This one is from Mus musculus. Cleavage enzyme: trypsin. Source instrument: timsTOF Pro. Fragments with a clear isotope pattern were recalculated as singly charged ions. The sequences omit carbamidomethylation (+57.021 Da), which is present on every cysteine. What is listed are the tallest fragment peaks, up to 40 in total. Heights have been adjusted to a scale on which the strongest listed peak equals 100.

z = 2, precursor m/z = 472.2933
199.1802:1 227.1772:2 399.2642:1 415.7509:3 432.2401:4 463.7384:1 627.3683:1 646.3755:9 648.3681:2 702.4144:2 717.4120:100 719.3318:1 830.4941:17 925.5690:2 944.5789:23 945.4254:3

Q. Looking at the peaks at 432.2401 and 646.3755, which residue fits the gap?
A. That is a gap of 214.1354, so it matches lysine (K) with hydroxyisobutyrylation (residue mass 214.1317).

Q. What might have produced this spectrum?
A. LIAK[+86.0368]VEGK (prob. 85%)

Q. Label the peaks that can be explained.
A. y6 717.41, y7 830.49, y5 646.38, y4 432.24, y7²⁺ 415.75, b2 227.18, a2 199.18